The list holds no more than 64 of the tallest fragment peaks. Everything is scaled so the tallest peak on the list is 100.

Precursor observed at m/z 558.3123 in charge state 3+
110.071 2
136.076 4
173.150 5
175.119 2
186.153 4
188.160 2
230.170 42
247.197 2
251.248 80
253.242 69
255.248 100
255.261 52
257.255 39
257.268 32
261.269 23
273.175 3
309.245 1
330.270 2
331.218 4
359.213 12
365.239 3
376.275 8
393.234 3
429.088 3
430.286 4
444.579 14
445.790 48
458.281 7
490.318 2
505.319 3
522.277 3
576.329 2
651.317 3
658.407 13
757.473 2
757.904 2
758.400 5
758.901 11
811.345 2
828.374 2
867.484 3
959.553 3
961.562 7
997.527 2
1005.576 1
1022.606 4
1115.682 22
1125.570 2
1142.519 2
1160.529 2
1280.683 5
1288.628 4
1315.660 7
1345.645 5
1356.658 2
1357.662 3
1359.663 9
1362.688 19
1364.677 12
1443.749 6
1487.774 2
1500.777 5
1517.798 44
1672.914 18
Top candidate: [+229.1629]-YEEC[+57.0215]K[+229.1629]EK[+229.1629] (confidence 0.90)
Mods: a TMT 6/10/11-plex tag on the N-terminus, carbamidomethylation on C4, a TMT 6/10/11-plex tag on K5 and a TMT 6/10/11-plex tag on K7 | Theoretical neutral mass: 1671.9110 Da | Backbone bonds with an ion: 6 of 6 | Observed mass: 1671.915 Da
Fragment ions:
136.076  imm Y
230.170  whole tag
365.239  a1
376.275  y1
393.234  b1
505.319  y2
522.277  b2
576.329  y5(2+)
651.317  b3
811.345  b4
1005.576  y4-NH3
1022.606  y4
1280.683  y6
1672.914  parent

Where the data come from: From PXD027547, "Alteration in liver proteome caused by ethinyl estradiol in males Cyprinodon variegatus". Sample organism: Cyprinodon variegatus. The sample: run type: fraction series; material: liver; sex: male; TMT mix: 5 ethinyl estradiol 100 ng/L pools and 5 solvent control (DMSO) pools; time: 7 days exposure. The proteins were cleaved with trypsin. The measurements were made on LTQ Orbitrap Elite.